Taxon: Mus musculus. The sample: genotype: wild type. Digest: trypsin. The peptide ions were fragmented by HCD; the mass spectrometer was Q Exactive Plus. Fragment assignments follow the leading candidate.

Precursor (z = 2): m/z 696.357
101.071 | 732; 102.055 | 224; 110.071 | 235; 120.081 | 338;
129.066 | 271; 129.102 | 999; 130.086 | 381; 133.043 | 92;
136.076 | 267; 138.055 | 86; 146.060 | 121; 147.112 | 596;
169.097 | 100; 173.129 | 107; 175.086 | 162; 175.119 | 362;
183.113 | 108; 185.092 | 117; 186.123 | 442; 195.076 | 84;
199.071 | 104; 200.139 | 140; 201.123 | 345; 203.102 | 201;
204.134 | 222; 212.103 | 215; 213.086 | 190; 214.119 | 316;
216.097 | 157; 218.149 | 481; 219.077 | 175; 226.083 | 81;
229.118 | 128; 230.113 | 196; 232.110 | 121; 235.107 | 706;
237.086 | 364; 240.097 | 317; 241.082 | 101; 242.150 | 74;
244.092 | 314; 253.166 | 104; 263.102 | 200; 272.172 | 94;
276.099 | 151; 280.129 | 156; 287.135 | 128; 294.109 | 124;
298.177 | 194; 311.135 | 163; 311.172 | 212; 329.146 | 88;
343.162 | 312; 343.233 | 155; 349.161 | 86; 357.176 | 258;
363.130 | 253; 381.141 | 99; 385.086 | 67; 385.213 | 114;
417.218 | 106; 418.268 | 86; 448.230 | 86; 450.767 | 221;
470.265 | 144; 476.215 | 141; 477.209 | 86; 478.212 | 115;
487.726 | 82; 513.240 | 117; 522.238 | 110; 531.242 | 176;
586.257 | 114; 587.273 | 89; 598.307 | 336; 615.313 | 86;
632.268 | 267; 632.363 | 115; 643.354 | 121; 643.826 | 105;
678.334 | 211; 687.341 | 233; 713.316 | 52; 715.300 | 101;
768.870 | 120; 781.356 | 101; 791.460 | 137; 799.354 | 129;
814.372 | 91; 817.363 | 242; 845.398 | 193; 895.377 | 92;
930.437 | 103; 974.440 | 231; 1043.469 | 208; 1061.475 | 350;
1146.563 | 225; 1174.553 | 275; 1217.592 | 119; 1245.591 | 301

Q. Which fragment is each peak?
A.
- immonium E, 102.055
- y1-18, 129.102
- y1-17, 130.086
- y1, 147.112
- y2-18, 200.139
- y2-17, 201.123
- y2, 218.149
- b2-17, 253.166
- b3, 385.213
- y4, 418.268
- b8^2, 487.726
- b9-18^2, 522.238
- b9^2, 531.242
- b5, 615.313
- precursor-18^2, 687.341
- b7, 845.398
- b8, 974.440
- b9-18, 1043.469
- b9, 1061.475
- a10, 1146.563
- b10, 1174.553
- a11, 1217.592
- b11, 1245.591

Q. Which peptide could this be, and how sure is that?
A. LRN(deam)TETEESLAK, 0.98

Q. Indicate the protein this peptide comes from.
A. Guanylate kinase (Guk1, Q64520), residues 136 to 147.